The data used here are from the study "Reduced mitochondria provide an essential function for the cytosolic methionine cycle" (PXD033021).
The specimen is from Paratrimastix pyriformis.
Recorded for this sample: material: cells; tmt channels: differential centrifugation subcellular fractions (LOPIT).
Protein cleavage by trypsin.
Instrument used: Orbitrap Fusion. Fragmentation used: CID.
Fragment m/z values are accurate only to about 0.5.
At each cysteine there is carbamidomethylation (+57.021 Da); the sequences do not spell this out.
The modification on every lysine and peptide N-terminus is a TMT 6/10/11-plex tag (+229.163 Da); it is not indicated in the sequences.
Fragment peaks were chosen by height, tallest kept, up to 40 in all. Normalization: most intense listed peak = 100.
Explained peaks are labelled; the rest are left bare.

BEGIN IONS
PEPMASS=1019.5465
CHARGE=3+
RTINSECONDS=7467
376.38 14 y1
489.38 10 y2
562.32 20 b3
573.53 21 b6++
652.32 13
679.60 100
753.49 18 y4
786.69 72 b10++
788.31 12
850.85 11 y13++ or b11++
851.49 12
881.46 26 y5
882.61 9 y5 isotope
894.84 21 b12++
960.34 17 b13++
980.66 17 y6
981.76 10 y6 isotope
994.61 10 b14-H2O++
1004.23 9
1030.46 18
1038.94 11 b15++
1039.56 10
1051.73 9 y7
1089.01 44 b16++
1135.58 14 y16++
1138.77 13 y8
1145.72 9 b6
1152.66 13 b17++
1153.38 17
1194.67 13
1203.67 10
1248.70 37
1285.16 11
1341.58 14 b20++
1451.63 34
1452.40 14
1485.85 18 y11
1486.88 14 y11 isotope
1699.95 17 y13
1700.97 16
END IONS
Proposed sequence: GFQPEKPDVDESMSAVQTYLK
Chance of being right: 99%
Elemental formula: C128[13C]12H221N28[15N]3O42S; Error: +1.0 ppm; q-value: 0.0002; Protein: Citrate lyase alpha chain (PAPYR_9652, A0ABQ8U7X2); Residues: 928-948; Organism: Paratrimastix pyriformis; Neutral mass: 3055.618 Da